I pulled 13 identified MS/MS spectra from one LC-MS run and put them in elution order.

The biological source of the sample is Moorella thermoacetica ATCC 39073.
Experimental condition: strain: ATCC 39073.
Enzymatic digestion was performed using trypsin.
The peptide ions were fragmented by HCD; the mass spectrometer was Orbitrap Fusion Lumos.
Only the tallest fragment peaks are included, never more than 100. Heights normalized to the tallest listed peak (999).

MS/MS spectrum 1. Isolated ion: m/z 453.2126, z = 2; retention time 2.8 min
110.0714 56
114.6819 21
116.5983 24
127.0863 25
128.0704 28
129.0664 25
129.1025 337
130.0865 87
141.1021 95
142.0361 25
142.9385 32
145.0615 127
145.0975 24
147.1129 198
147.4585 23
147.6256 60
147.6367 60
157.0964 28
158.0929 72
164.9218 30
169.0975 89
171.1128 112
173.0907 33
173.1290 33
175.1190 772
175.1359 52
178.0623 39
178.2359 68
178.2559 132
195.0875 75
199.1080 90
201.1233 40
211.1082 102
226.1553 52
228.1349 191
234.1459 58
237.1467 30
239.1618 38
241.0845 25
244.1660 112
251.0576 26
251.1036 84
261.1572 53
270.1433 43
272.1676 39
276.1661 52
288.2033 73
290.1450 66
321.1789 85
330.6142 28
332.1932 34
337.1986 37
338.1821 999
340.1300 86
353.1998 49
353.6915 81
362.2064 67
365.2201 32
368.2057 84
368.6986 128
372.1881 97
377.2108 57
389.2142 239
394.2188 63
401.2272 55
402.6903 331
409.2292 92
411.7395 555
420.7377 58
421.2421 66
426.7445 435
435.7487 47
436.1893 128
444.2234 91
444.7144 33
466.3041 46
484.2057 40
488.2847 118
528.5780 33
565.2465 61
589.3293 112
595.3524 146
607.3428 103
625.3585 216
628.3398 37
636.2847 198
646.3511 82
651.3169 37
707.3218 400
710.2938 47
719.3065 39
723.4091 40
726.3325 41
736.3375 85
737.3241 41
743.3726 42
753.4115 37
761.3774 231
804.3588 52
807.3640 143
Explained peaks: 147.1129: y1 +K; 234.1459: y2 +S; 321.1789: y3 +S; 565.2465: y5 +ED; 636.2847: y6 +A; 707.3218: y7 +A; 402.6903: y8^2 +P; 199.1080: b2 +TP; 270.1433: b3 +A; 129.1025: y1-18; 130.0865: y1-17; 171.1128: a2
Top candidate: TPAAEDSSK
Certainty: firm, 99%
Chemical formula: C36H60N10O17; Source protein: AraC family transcriptional regulator (Moth_1537, Q2RI93); Position in protein: 157-165; Species: Moorella thermoacetica

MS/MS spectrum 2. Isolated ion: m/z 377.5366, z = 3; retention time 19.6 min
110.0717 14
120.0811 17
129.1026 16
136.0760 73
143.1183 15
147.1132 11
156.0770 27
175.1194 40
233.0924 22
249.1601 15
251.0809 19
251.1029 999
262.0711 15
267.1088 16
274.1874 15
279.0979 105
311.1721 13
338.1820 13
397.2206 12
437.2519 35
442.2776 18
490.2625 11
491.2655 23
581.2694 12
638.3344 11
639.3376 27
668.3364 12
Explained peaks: 175.1194: y1 +R; 274.1874: y2 +V; 437.2519: y3 +Y; 581.2694: b6; 110.0717: H immonium; 136.0760: Y immonium
Top candidate: SVHEGAIYVR
Certainty: good, 90%
Chemical formula: C50H79N15O15

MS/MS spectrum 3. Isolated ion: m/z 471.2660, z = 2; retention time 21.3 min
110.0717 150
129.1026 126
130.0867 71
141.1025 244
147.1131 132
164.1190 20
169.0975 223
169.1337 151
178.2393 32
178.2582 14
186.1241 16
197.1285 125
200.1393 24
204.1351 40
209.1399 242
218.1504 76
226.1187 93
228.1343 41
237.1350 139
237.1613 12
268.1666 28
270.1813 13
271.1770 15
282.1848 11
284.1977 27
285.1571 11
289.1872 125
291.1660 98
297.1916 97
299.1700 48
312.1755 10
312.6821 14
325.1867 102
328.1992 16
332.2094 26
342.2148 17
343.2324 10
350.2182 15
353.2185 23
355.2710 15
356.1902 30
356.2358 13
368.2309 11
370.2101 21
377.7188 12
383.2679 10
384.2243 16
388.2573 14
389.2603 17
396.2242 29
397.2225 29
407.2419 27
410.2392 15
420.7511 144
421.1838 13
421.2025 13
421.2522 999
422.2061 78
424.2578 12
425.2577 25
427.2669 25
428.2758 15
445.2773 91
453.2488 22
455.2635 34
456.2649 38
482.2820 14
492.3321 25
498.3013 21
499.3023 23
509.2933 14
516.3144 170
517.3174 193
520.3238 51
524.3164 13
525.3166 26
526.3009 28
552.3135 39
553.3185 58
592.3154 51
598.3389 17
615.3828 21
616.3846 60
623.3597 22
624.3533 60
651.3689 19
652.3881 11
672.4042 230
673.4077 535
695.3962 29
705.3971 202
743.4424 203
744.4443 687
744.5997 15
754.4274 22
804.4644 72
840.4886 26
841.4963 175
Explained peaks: 147.1131: y1 +K; 204.1351: y2 +G; 291.1660: y3 +S; 422.2061: y4 +M; 592.3154: y6 +GI; 705.3971: y7 +I; 804.4644: y8 +V; 237.1350: b2 +HV; 350.2182: b3 +I; 407.2419: b4 +G; 520.3238: b5 +I; 651.3689: b6 +M; 129.1026: y1-18; 130.0867: y1-17; 186.1241: y2-18; 332.2094: b3-18; 209.1399: a2; 492.3321: a5; 110.0717: H immonium
Top candidate: HVIGIMSGK
Certainty: firm, 99%
Chemical formula: C41H72N12O11S
Another precursor seems to contribute: VPAGVAGVAAK (2+), giving 197.1285: b2; 218.1504: y2; 268.1666: b3; 289.1872: y3; 325.1867: b4; 388.2573: y4; 424.2578: b5; 445.2773: y5; 516.3144: y6; 552.3135: b7; 615.3828: y7; 672.4042: y8; 743.4424: y9

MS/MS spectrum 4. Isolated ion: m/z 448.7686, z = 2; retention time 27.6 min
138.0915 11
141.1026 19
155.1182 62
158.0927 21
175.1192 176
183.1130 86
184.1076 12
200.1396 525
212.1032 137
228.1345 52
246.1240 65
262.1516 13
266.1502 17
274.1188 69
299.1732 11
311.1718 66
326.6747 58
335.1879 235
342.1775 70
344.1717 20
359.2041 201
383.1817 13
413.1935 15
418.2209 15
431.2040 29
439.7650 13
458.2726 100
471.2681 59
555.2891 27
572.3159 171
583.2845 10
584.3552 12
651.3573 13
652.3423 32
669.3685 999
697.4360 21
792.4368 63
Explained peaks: 175.1192: y1 +R; 471.2681: y5; 584.3552: y6 +L; 697.4360: y7 +L; 158.0927: y1-17; 439.7650: p-18^2
Top candidate: QALLPAGAR
Certainty: good, 90%
Chemical formula: C39H69N13O11
Another precursor seems to contribute: NLPNVPSR (2+), giving 228.1345: b2; 262.1516: y2; 359.2041: y3; 458.2726: y4; 572.3159: y5; 669.3685: y6

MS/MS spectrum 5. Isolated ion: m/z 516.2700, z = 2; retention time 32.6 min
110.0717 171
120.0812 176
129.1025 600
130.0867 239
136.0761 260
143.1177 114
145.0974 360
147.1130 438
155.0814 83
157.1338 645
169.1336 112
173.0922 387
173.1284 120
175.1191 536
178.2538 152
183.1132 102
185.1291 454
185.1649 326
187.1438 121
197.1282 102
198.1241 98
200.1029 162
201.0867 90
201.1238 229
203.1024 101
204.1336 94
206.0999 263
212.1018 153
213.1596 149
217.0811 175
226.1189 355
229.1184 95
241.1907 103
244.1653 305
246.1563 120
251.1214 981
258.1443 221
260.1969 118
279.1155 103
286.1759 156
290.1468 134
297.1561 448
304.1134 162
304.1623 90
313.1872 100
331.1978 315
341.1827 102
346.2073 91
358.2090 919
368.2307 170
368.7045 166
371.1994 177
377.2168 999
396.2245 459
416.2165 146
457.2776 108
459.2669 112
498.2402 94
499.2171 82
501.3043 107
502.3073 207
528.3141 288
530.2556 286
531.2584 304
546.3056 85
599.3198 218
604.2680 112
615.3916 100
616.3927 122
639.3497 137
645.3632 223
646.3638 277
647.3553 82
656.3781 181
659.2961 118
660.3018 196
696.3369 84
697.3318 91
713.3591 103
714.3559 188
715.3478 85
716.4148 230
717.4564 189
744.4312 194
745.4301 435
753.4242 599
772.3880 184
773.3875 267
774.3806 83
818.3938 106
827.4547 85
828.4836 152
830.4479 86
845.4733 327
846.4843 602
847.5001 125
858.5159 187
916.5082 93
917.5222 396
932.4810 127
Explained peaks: 147.1130: y1 +K; 358.2090: y3 +PN; 457.2776: y4 +V; 528.3141: y5 +A; 656.3781: y6 +Q; 753.4242: y7 +P; 377.2168: y7^2; 279.1155: b2 +MF; 129.1025: y1-18; 130.0867: y1-17; 341.1827: y3-17; 639.3497: y6-17; 368.7045: y7-17^2; 251.1214: a2; 297.1561: int(PQA); 396.2245: int(PQAV); 120.0812: F immonium
Top candidate: MFPQAVPNK
Certainty: firm, 99%
Chemical formula: C47H74N12O12S

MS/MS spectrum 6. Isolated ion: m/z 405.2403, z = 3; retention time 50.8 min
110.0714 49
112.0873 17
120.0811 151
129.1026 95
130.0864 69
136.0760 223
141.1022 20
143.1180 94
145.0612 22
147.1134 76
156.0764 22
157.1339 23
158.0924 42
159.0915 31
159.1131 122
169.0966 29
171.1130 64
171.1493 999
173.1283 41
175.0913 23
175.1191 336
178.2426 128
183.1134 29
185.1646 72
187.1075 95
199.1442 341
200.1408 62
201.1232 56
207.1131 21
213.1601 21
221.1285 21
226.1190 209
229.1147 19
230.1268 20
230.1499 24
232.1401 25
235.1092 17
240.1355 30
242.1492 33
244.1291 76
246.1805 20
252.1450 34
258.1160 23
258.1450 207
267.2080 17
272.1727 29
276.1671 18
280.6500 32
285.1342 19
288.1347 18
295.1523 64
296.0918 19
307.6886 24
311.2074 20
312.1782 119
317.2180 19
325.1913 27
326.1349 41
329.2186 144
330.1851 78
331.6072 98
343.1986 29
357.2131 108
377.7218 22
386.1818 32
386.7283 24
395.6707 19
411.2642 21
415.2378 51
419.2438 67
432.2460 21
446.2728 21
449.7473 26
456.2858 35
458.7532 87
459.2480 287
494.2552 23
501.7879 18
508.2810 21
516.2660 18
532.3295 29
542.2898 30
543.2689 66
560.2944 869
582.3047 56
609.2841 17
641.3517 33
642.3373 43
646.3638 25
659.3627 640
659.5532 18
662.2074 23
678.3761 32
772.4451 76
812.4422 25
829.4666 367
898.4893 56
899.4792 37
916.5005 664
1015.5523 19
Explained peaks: 175.1191: y1 +R; 312.1782: y2 +H; 459.2480: y3 +F; 230.1268: y3^2; 560.2944: y4 +T; 280.6500: y4^2; 659.3627: y5 +V; 330.1851: y5^2; 772.4451: y6 +L; 386.7283: y6^2; 829.4666: y7 +G; 415.2378: y7^2; 916.5005: y8 +S; 458.7532: y8^2; 199.1442: b2 +VV; 158.0924: y1-17; 295.1523: y2-17; 543.2689: y4-17; 641.3517: y5-18; 642.3373: y5-17; 377.7218: y6-18^2; 812.4422: y7-17; 898.4893: y8-18; 899.4792: y8-17; 449.7473: y8-18^2; 171.1493: a2; 143.1180: int(GL-28); 145.0612: int(SG); 159.1131: int(VS-28); 169.0966: int(VS-18); 171.1130: int(GL); 173.1283: int(VT-28); 183.1134: int(VT-18); 185.1646: int(LV-28); 187.1075: int(VS); 201.1232: int(VT); 213.1601: int(LV); 226.1190: int(VSG-18); 240.1355: int(SGL-18); 244.1291: int(VSG); 258.1450: int(SGL); 285.1342: int(FH); 343.1986: int(VVSG); 357.2131: int(VSGL); 386.1818: int(TFH); 110.0714: H immonium; 112.0873: R-17 immonium; 120.0811: F immonium
Top candidate: VVVSGLVTFHR
Certainty: firm, 99%
Chemical formula: C56H92N16O14

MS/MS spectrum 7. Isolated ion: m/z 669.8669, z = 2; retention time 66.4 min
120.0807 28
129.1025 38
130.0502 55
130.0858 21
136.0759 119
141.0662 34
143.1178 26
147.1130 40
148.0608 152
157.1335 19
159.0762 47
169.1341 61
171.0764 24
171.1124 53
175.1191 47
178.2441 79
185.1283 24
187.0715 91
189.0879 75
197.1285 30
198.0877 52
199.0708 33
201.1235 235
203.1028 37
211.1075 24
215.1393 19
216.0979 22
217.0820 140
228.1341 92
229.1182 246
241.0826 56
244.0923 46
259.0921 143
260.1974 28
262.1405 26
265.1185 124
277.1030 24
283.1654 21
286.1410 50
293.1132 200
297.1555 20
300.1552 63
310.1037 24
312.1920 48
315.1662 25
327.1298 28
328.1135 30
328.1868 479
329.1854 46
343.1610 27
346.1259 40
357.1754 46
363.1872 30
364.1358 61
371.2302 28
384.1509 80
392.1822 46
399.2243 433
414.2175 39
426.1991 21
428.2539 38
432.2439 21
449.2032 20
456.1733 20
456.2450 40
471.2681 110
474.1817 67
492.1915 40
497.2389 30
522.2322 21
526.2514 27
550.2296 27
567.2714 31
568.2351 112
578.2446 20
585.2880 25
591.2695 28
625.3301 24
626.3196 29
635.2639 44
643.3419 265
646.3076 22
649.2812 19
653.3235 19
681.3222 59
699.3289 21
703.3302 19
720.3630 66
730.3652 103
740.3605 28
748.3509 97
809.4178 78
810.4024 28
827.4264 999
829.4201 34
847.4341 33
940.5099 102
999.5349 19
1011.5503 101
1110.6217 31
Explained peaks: 147.1130: y1 +K; 260.1974: y2 +I; 432.2439: y4 +GD; 643.3419: y6 +PN; 827.4264: y8 +PS; 414.2175: y8^2; 940.5099: y9 +I; 1011.5503: y10 +A; 1110.6217: y11 +V; 229.1182: b2 +DI; 328.1868: b3 +V; 399.2243: b4 +A; 129.1025: y1-18; 130.0858: y1-17; 625.3301: y6-18; 626.3196: y6-17; 357.1754: y7-17^2; 809.4178: y8-18; 810.4024: y8-17; 211.1075: b2-18; 201.1235: a2; 371.2302: a4; 143.1178: int(VA-28); 157.1335: int(AI-28); 171.1124: int(VA); 185.1283: int(AI); 286.1410: int(GDI); 384.1509: int(PNGD); 497.2389: int(PNGDI); 568.2351: int(PSPNGD)
Top candidate: DIVAIPSPNGDIK
Certainty: firm, 99%
Chemical formula: C59H99N15O20
Another precursor seems to contribute: YEVGEGIVQSEE (2+), giving 148.0608: y1; 277.1030: y2; 293.1132: b2; 364.1358: y3; 392.1822: b3; 449.2032: b4; 492.1915: y4; 578.2446: b5; 635.2639: b6; 748.3509: b7

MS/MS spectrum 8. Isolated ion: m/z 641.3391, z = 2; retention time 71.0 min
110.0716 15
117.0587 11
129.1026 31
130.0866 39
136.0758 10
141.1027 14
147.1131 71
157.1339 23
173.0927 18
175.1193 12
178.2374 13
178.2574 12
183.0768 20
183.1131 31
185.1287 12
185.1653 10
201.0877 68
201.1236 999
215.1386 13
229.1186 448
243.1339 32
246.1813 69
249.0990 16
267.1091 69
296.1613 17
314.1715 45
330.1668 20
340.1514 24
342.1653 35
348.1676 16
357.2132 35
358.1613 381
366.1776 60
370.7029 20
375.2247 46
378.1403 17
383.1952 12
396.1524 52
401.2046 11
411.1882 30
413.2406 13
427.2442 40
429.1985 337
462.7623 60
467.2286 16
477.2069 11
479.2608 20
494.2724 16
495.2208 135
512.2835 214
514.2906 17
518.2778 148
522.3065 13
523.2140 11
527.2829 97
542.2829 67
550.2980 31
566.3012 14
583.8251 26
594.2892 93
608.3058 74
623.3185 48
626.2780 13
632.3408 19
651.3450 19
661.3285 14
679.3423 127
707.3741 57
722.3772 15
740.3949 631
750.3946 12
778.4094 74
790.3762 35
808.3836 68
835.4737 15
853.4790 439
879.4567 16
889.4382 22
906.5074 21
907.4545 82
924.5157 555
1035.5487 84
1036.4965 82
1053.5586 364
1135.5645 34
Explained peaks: 147.1131: y1 +K; 246.1813: y2 +V; 375.2247: y3 +E; 512.2835: y4 +H; 740.3949: y6 +VE; 370.7029: y6^2; 853.4790: y7 +I; 427.2442: y7^2; 924.5157: y8 +A; 462.7623: y8^2; 1053.5586: y9 +E; 527.2829: y9^2; 583.8251: y10^2 +L; 229.1186: b2 +DL; 358.1613: b3 +E; 429.1985: b4 +A; 542.2829: b5 +I; 907.4545: b8 +VEH; 1036.4965: b9 +E; 1135.5645: b10 +V; 129.1026: y1-18; 130.0866: y1-17; 357.2132: y3-18; 494.2724: y4-18; 623.3185: y5-18; 722.3772: y6-18; 835.4737: y7-18; 906.5074: y8-18; 1035.5487: y9-18; 518.2778: y9-18^2; 340.1514: b3-18; 411.1882: b4-18; 889.4382: b8-18; 201.1236: a2; 330.1668: a3; 401.2046: a4; 514.2906: a5; 879.4567: a8; 157.1339: int(AI-28); 173.0927: int(EA-28); 183.0768: int(EA-18); 185.1287: int(AI); 201.0877: int(EA); 215.1386: int(LE-28); 243.1339: int(LE); 249.0990: int(EH-18); 267.1091: int(EH); 296.1613: int(LEA-18); 314.1715: int(LEA); 348.1676: int(VEH-18); 366.1776: int(VEH); 378.1403: int(EHE-18); 396.1524: int(EHE); 413.2406: int(EAIV); 479.2608: int(IVEH); 495.2208: int(VEHE); 110.0716: H immonium
Top candidate: DLEAIVEHEVK
Certainty: firm, 99%
Chemical formula: C56H92N14O20

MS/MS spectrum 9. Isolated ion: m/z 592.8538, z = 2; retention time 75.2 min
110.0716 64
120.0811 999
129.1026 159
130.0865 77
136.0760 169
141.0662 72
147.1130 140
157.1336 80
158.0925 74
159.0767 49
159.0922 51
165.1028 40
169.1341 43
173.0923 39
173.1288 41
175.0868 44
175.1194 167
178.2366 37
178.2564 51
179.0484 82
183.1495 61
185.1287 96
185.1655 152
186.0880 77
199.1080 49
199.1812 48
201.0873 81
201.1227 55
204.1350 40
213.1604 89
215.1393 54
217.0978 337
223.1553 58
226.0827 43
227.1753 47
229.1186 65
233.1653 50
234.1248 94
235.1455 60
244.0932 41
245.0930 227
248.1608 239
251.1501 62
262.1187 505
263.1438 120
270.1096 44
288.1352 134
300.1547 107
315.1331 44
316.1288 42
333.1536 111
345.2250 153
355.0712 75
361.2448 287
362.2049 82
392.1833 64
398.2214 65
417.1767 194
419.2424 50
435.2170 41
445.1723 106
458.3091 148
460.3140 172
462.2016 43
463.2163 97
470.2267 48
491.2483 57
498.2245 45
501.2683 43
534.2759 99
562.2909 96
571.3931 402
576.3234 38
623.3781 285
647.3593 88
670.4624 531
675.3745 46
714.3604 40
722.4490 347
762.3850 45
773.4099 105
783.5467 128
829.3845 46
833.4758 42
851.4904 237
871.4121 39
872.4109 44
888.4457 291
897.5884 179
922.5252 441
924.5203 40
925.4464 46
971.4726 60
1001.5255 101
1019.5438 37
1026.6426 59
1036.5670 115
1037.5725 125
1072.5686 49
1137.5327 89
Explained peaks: 175.1194: y1 +R; 345.2250: y3 +GI; 458.3091: y4 +I; 571.3931: y5 +L; 670.4624: y6 +V; 783.5467: y7 +L; 897.5884: y8 +N; 159.0767: b2 +GT; 158.0925: y1-17; 141.0662: b2-18; 270.1096: b3-18; 498.2245: b5-17
Top candidate: GTENLVLIGIR
Certainty: firm, 99%
Chemical formula: C52H93N15O16; Source protein: Bifunctional protein PyrR (pyrR, Q2RK44); Position in protein: 32-42; Species: Moorella thermoacetica
Another precursor seems to contribute: FNAEVYVLTK (2+), giving 147.1130: y1; 248.1608: y2; 262.1187: b2; 333.1536: b3; 361.2448: y3; 460.3140: y4; 462.2016: b4; 623.3781: y5; 722.4490: y6; 851.4904: y7; 922.5252: y8; 1036.5670: y9

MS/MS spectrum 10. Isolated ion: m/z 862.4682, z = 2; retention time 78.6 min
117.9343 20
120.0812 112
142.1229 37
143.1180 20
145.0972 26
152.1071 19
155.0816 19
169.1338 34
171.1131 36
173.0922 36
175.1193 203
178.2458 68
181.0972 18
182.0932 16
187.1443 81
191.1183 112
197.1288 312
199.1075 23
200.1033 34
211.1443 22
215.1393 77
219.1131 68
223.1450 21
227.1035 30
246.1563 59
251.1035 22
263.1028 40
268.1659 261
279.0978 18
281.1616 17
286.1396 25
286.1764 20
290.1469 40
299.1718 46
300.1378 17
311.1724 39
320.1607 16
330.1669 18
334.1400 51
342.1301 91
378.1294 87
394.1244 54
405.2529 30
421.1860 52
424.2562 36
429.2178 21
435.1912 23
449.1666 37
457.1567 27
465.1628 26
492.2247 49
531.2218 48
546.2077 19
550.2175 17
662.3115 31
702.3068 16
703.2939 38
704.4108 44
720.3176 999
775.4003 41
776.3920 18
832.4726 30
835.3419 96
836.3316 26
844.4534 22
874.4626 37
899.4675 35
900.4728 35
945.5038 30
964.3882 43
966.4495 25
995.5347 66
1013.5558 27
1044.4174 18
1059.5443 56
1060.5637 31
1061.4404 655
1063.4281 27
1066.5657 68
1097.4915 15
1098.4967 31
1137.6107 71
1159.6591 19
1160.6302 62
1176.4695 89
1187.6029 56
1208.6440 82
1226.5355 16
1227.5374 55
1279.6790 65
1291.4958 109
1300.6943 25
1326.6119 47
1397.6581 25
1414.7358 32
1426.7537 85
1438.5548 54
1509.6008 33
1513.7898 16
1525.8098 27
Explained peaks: 175.1193: y1 +R; 246.1563: y2 +A; 662.3115: y6; 775.4003: y7 +I; 874.4626: y8 +V; 945.5038: y9 +A; 1059.5443: y10 +N; 1187.6029: y11 +Q; 1300.6943: y12 +L; 1414.7358: y13 +N; 1513.7898: y14 +V; 211.1443: b2 +IP; 424.2562: b4 +VN; 429.2178: y8-17^2; 832.4726: b8-18
Top candidate: IPVNLQNAVIATEDAR
Certainty: good, 90%
Chemical formula: C74H126N22O25
Another precursor seems to contribute: LTAFDDPEDPMAMDR (2+), giving 215.1393: b2; 286.1764: b3; 290.1469: y2; 421.1860: y3; 492.2247: y4; 720.3176: y6; 835.3419: y7; 964.3882: y8; 1061.4404: y9; 1176.4695: y10; 1291.4958: y11; 1438.5548: y12; 1509.6008: y13

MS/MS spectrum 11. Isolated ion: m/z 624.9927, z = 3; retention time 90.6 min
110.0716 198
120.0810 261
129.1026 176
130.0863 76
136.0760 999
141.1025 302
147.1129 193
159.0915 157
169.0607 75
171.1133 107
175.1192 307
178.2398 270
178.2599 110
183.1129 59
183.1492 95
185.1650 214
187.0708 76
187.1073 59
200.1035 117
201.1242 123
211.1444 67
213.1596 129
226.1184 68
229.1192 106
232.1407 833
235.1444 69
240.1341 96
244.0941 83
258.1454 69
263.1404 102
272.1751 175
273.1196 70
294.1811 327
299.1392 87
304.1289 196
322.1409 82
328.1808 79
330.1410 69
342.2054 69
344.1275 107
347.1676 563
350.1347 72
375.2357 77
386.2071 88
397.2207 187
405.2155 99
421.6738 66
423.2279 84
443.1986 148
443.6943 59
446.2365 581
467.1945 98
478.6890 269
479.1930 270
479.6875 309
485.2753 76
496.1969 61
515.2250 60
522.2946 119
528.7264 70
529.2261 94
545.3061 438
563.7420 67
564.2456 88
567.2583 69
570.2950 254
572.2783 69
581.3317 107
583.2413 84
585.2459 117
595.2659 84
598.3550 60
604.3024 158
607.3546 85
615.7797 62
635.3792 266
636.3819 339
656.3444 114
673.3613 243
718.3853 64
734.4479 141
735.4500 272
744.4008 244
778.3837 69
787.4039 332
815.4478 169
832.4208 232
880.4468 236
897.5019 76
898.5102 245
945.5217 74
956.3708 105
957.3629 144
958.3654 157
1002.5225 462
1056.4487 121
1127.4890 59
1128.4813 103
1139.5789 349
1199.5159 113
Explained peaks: 175.1192: y1 +R; 375.2357: y3 +SL; 604.3024: y5 +ND; 832.4208: y7 +LD; 1002.5225: y9 +GI; 1139.5789: y10 +H; 570.2950: y10^2; 787.4039: y14^2; 880.4468: y15^2 +W; 272.1751: a2; 304.1289: int(GTY-18); 322.1409: int(GTY); 342.2054: int(ILD); 110.0716: H immonium; 136.0760: Y immonium; 159.0915: W immonium
Top candidate: IWGTYIHGILDNDSLR
Certainty: firm, 99%
Chemical formula: C85H129N23O25
Another precursor seems to contribute: EGYYVLVEFK (2+), giving 147.1129: y1; 187.0708: b2; 294.1811: y2; 350.1347: b3; 423.2279: y3; 522.2946: y4; 635.3792: y5; 734.4479: y6

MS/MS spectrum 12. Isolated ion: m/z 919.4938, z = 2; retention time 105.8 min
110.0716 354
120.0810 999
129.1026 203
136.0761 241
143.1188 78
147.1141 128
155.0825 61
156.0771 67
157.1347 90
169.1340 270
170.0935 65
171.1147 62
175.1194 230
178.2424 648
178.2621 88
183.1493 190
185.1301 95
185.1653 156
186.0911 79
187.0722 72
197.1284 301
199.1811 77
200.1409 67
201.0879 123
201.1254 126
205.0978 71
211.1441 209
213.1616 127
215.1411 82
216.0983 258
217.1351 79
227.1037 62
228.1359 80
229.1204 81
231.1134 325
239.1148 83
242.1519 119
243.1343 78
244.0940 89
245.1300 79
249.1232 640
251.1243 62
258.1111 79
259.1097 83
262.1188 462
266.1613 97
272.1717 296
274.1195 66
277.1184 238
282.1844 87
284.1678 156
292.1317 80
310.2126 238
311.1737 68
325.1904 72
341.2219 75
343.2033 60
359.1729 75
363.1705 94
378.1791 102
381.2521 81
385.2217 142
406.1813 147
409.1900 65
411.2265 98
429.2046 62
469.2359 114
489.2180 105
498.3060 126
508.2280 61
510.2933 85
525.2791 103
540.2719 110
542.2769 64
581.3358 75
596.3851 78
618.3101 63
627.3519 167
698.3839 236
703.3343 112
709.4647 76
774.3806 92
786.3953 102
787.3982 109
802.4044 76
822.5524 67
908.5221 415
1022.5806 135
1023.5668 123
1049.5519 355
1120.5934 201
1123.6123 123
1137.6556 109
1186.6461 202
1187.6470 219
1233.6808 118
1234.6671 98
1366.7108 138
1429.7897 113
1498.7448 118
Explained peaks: 147.1141: y1 +K; 510.2933: y4 +YVT; 581.3358: y5 +A; 1049.5519: y9; 525.2791: y9^2; 1120.5934: y10 +A; 1233.6808: y11 +I; 1429.7897: y13 +PV; 262.1188: b2 +FN; 409.1900: b3 +F; 129.1026: y1-18; 489.2180: b4-17; 282.1844: int(IAP); 310.2126: int(PVI); 359.1729: int(NFP); 381.2521: int(PVIA); 411.2265: int(APLE); 540.2719: int(PLEEA); 703.3343: int(PLEEAY); 120.0810: F immonium; 136.0761: Y immonium
Top candidate: FNFPVIAPLEEAYVTK
Certainty: firm, 99%
Chemical formula: C89H132N18O24

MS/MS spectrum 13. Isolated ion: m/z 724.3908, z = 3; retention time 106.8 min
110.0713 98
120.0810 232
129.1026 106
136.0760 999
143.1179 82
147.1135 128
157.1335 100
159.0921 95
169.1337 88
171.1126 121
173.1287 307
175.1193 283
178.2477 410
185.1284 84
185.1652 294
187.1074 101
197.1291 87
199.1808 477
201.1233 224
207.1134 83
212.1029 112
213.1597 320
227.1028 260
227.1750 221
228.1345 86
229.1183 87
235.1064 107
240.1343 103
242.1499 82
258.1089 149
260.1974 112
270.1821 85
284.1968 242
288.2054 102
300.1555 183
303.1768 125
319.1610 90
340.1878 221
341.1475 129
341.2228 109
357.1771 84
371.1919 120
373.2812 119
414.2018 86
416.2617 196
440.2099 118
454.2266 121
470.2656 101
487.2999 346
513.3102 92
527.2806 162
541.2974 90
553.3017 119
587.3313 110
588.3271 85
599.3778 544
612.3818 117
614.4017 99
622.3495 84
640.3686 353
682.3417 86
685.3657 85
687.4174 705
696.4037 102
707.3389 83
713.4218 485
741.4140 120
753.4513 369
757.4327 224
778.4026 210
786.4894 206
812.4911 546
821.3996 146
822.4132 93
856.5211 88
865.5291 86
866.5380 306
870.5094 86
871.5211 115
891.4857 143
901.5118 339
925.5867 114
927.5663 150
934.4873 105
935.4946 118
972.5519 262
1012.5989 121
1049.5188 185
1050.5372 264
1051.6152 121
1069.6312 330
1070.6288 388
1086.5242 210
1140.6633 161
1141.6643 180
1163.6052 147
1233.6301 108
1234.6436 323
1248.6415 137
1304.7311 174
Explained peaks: 175.1193: y1 +R; 303.1768: y2 +Q; 416.2617: y3 +I; 487.2999: y4 +A; 687.4174: y6 +SL; 786.4894: y7 +V; 901.5118: y8 +D; 972.5519: y9 +A; 171.1126: b2 +IG; 300.1555: b3 +E; 371.1919: b4 +A; 470.2656: b5 +V; 741.4140: b8 +TGL; 1086.5242: b11 +SEE; 553.3017: b6-18; 143.1179: a2; 713.4218: a8
Top candidate: IGEAVTGLSEELADVSLAIQR
Certainty: firm, 99%
Chemical formula: C93H159N25O34